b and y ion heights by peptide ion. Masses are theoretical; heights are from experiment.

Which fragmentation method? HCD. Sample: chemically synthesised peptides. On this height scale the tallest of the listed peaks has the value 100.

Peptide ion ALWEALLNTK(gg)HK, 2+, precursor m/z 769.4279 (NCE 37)
> mz:147.1128 int:23 <y1>
> mz:185.1284 int:36 <b2>
> mz:284.1717 int:62 <y2>
> mz:371.2078 int:26 <b3>
> mz:500.2504 int:40 <b4>
> mz:519.8063 int:8 <y8^2+>
> mz:526.3096 int:44 <y3>
> mz:571.2875 int:28 <b5>
> mz:627.3573 int:38 <y4>
> mz:677.3673 int:11 <y10^2+>
> mz:684.3715 int:19 <b6>
> mz:741.4002 int:81 <y5>
> mz:854.4843 int:92 <y6>
> mz:967.5684 int:71 <y7>
> mz:1038.6055 int:100 <y8>
> mz:1167.6481 int:52 <y9>
> mz:1353.7274 int:20 <y10>

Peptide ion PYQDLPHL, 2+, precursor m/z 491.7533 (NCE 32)
> mz:132.1019 int:18 <y1>
> mz:261.1234 int:25 <b2>
> mz:269.1608 int:33 <y2>
> mz:366.2136 int:100 <y3>
> mz:479.2976 int:10 <y4>
> mz:504.2089 int:17 <b4>
> mz:594.3246 int:18 <y5>
> mz:617.2930 int:13 <b5>
> mz:714.3457 int:9 <b6>
> mz:722.3832 int:24 <y6>
> mz:885.4465 int:43 <y7>

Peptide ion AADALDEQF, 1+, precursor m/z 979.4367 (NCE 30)
> mz:143.0815 int:11 <b2>
> mz:166.0863 int:5 <y1>
> mz:258.1085 int:100 <b3>
> mz:294.1448 int:18 <y2>
> mz:329.1456 int:96 <b4>
> mz:423.1874 int:7 <y3>
> mz:442.2296 int:39 <b5>
> mz:557.2566 int:28 <b6>
> mz:651.2985 int:4 <y5>
> mz:686.2991 int:14 <b7>

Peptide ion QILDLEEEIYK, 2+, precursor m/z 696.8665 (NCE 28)
> mz:147.1128 int:16 <y1>
> mz:242.1499 int:42 <b2>
> mz:310.1761 int:33 <y2>
> mz:355.2340 int:8 <b3>
> mz:423.2602 int:13 <y3>
> mz:462.2397 int:4 <y7^2+>
> mz:470.2609 int:5 <b4>
> mz:519.7531 int:1 <y8^2+>
> mz:552.3028 int:13 <y4>
> mz:576.2952 int:7 <y9^2+>
> mz:583.3450 int:2 <b5>
> mz:681.3454 int:33 <y5>
> mz:810.3880 int:60 <y6>
> mz:923.4720 int:50 <y7>
> mz:970.4728 int:2 <b8>
> mz:1038.4990 int:80 <y8>
> mz:1151.5830 int:100 <y9>
> mz:1264.6671 int:5 <y10>

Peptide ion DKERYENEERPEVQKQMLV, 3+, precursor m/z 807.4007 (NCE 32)
> mz:118.0863 int:2 <y1>
> mz:231.1703 int:17 <y2>
> mz:244.1292 int:3 <b2>
> mz:362.2108 int:3 <y3>
> mz:529.2729 int:3 <b4>
> mz:675.3077 int:27 <b10^2+>
> mz:678.8688 int:3 <y11^2+>
> mz:692.3362 int:11 <b5>
> mz:743.3901 int:9 <y12^2+>
> mz:788.3553 int:38 <b12^2+>
> mz:821.3788 int:3 <b6>
> mz:837.8895 int:30 <b13^2+>
> mz:901.9188 int:100 <b14^2+>
> mz:935.4218 int:3 <b7>
> mz:965.9663 int:88 <b15^2+>
> mz:1029.9956 int:25 <b16^2+>
> mz:1064.4644 int:10 <b8>
> mz:1095.5159 int:9 <b17^2+>
> mz:1193.5070 int:3 <b9>

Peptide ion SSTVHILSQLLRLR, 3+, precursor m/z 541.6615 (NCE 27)
> mz:175.0713 int:5 <b2>
> mz:175.1190 int:3 <y1>
> mz:276.1190 int:5 <b3>
> mz:375.1874 int:2 <b4>
> mz:443.2851 int:5 <y7^2+>
> mz:499.8271 int:20 <y8^2+>
> mz:512.2463 int:8 <b5>
> mz:556.3691 int:40 <y9^2+>
> mz:624.8986 int:100 <y10^2+>
> mz:674.4328 int:23 <y11^2+>
> mz:724.9567 int:39 <y12^2+>
> mz:768.4727 int:2 <y13^2+>

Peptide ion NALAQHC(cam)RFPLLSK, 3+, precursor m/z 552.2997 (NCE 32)
> mz:147.1128 int:20 <y1>
> mz:186.0873 int:41 <b2>
> mz:234.1448 int:34 <y2>
> mz:299.1714 int:22 <b3>
> mz:347.2289 int:13 <y3>
> mz:370.2085 int:2 <b4>
> mz:430.7713 int:2 <y7^2+>
> mz:476.2325 int:3 <b8^2+>
> mz:510.7866 int:7 <y8^2+>
> mz:549.7667 int:5 <b9^2+>
> mz:557.3657 int:11 <y5>
> mz:579.3160 int:34 <y9^2+>
> mz:598.2931 int:5 <b10^2+>
> mz:635.3260 int:8 <b6>
> mz:643.3453 int:23 <y10^2+>
> mz:654.8351 int:10 <b11^2+>
> mz:678.8639 int:100 <y11^2+>
> mz:704.4341 int:23 <y6>
> mz:711.3771 int:4 <b12^2+>
> mz:735.4059 int:91 <y12^2+>
> mz:770.9245 int:19 <y13^2+>
> mz:860.5353 int:3 <y7>
> mz:1020.5659 int:8 <y8>
> mz:1157.6248 int:8 <y9>

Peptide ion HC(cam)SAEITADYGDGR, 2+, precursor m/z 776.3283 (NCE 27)
> mz:232.1404 int:38 <y2>
> mz:298.0968 int:92 <b2>
> mz:385.1289 int:8 <b3>
> mz:456.1660 int:8 <b4>
> mz:567.2521 int:46 <y5>
> mz:585.2086 int:23 <b5>
> mz:682.2791 int:8 <y6>
> mz:698.2927 int:15 <b6>
> mz:707.7988 int:15 <y13^2+>
> mz:753.3162 int:15 <y7>
> mz:854.3639 int:46 <y8>
> mz:967.4479 int:31 <y9>
> mz:985.4044 int:23 <b9>
> mz:1096.4906 int:15 <y10>
> mz:1167.5277 int:23 <y11>
> mz:1254.5597 int:100 <y12>
> mz:1320.5161 int:15 <b12>
> mz:1414.5903 int:54 <y13>

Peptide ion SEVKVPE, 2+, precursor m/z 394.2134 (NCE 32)
> mz:148.0604 int:4 <y1>
> mz:217.0819 int:31 <b2>
> mz:245.1132 int:100 <y2>
> mz:316.1503 int:4 <b3>
> mz:344.1816 int:12 <y3>
> mz:444.2453 int:3 <b4>
> mz:472.2766 int:4 <y4>
> mz:543.3137 int:12 <b5>
> mz:571.3450 int:6 <y5>

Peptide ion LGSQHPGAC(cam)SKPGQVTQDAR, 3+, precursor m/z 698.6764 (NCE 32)
> mz:171.1128 int:6 <b2>
> mz:175.1190 int:8 <y1>
> mz:246.1561 int:72 <y2>
> mz:258.1448 int:2 <b3>
> mz:361.1830 int:5 <y3>
> mz:386.2034 int:5 <b4>
> mz:486.2489 int:22 <y9^2+>
> mz:489.2416 int:4 <y4>
> mz:523.2623 int:35 <b5>
> mz:550.2964 int:2 <y10^2+>
> mz:562.2693 int:2 <b11^2+>
> mz:590.2892 int:19 <y5>
> mz:620.3151 int:3 <b6>
> mz:673.8277 int:3 <y12^2+>
> mz:689.3577 int:17 <y6>
> mz:703.3357 int:2 <b14^2+>
> mz:709.3463 int:3 <y13^2+>
> mz:737.8570 int:7 <y14^2+>
> mz:748.3737 int:6 <b8>
> mz:752.8699 int:2 <b15^2+>
> mz:786.3834 int:92 <y15^2+>
> mz:817.4163 int:8 <y7>
> mz:854.9128 int:8 <y16^2+>
> mz:874.4377 int:18 <y8>
> mz:908.4043 int:8 <b9>
> mz:924.9365 int:15 <b18^2+>
> mz:971.4905 int:100 <y9>
> mz:990.9689 int:2 <y19^2+>
> mz:995.4363 int:11 <b10>
> mz:1099.5854 int:4 <y10>
> mz:1123.5312 int:12 <b11>
> mz:1186.6174 int:4 <y11>
> mz:1346.6481 int:2 <y12>

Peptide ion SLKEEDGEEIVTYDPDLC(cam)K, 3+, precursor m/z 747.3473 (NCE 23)
> mz:147.1128 int:2 <y1>
> mz:201.1234 int:5 <b2>
> mz:307.1435 int:4 <y2>
> mz:316.6573 int:2 <y5^2+>
> mz:420.2275 int:2 <y3>
> mz:444.7009 int:2 <b8^2+>
> mz:455.7024 int:2 <y7^2+>
> mz:506.2262 int:10 <y8^2+>
> mz:509.2222 int:15 <b9^2+>
> mz:555.7604 int:9 <y9^2+>
> mz:565.7642 int:21 <b10^2+>
> mz:587.3035 int:2 <b5>
> mz:612.3025 int:1 <y10^2+>
> mz:615.2985 int:14 <b11^2+>
> mz:632.3073 int:31 <y5>
> mz:665.8223 int:14 <b12^2+>
> mz:702.3304 int:3 <b6>
> mz:741.3450 int:16 <y12^2+>
> mz:747.3342 int:100 <y6>
> mz:804.8674 int:4 <b14^2+>
> mz:888.3945 int:5 <b8>
> mz:910.3975 int:36 <y7>
> mz:1011.4452 int:55 <y8>
> mz:1017.4371 int:32 <b9>
> mz:1110.5135 int:19 <y9>
> mz:1130.5211 int:23 <b10>
> mz:1229.5896 int:8 <b11>

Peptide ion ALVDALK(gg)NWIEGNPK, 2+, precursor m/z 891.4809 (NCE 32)
> mz:147.1128 int:5 <y1>
> mz:185.1284 int:56 <b2>
> mz:244.1656 int:59 <y2>
> mz:284.1969 int:11 <b3>
> mz:358.2085 int:8 <y3>
> mz:399.2238 int:24 <b4>
> mz:415.2299 int:41 <y4>
> mz:470.2609 int:32 <b5>
> mz:544.2725 int:52 <y5>
> mz:583.3450 int:13 <b6>
> mz:600.3120 int:10 <y9^2+>
> mz:656.8541 int:8 <y10^2+>
> mz:657.3566 int:41 <y6>
> mz:692.3726 int:6 <y11^2+>
> mz:749.8860 int:8 <y12^2+>
> mz:799.4203 int:9 <y13^2+>
> mz:825.4828 int:13 <b7>
> mz:843.4359 int:41 <y7>
> mz:957.4789 int:100 <y8>
> mz:1125.6051 int:4 <b9>
> mz:1199.6167 int:67 <y9>
> mz:1238.6892 int:3 <b10>
> mz:1312.7008 int:30 <y10>
> mz:1367.7318 int:3 <b11>
> mz:1383.7379 int:19 <y11>
> mz:1498.7649 int:27 <y12>
> mz:1538.7961 int:2 <b13>
> mz:1597.8333 int:7 <y13>

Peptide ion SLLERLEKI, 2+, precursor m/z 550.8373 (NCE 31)
> mz:132.1019 int:17 <y1>
> mz:201.1234 int:51 <b2>
> mz:260.1969 int:23 <y2>
> mz:314.2074 int:4 <b3>
> mz:394.2372 int:5 <y6^2+>
> mz:450.7793 int:22 <y7^2+>
> mz:485.2900 int:5 <b8^2+>
> mz:507.3213 int:10 <y8^2+>
> mz:599.3511 int:12 <b5>
> mz:658.4246 int:12 <y5>
> mz:712.4352 int:11 <b6>
> mz:787.4672 int:50 <y6>
> mz:841.4778 int:75 <b7>
> mz:900.5513 int:100 <y7>
> mz:969.5728 int:30 <b8>